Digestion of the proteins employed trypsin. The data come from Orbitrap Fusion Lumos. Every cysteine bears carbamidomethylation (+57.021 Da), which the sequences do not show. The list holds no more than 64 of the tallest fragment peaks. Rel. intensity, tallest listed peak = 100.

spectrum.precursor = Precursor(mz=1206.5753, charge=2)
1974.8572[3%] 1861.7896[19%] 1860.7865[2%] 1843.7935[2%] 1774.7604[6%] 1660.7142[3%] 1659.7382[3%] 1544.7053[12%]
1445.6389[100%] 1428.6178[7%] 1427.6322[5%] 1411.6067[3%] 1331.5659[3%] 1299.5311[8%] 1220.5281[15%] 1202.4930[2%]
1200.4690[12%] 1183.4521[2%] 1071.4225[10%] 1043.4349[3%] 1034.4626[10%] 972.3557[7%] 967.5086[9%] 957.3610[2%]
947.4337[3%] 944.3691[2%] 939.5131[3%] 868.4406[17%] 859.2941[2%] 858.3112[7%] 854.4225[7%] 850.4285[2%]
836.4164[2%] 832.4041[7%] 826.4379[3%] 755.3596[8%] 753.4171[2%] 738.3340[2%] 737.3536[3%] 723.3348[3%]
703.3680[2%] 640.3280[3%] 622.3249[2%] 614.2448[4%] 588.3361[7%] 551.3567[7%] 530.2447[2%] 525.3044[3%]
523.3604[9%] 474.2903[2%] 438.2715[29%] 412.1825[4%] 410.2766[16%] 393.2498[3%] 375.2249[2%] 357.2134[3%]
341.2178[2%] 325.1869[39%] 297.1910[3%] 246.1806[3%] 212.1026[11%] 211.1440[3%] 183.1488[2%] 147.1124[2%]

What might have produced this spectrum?
IPNLISDDVPQGESDEDNVEVK
Probability: 0.99

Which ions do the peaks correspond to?
y1 147.1124, y2 246.1806, y3 375.2249, y4 474.2903, y5 588.3361, y6 703.3680, y7 832.4041, y8 947.4337, y9 1034.4626, y11 1220.5281, y13 1445.6389, y14 1544.7053, y15 1659.7382, y16 1774.7604, y17 1861.7896, y18 1974.8572, b2 211.1440, b3 325.1869, b4 438.2715, b5 551.3567, b7 753.4171, b8 868.4406, b9 967.5086, y3-H2O 357.2134, y12-NH3 1331.5659, y13-H2O 1427.6322, y13-NH3 1428.6178, y17-H2O 1843.7935, b8-H2O 850.4285, a2 183.1488, a3 297.1910, a4 410.2766, a5 523.3604, a9 939.5131, internal PN 212.1026, internal NLI 341.2178, internal PQGE 412.1825, internal PNLIS 525.3044, internal PQGESD 614.2448, internal PNLISD 640.3280

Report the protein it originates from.
Serine--tRNA ligase (serS, P61083), residues 104 to 125.

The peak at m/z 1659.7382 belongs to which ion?
The ion observed at m/z 1659.7382 is y15. It represents the last 15 residues (DVPQGESDEDNVEVK), charge 1+.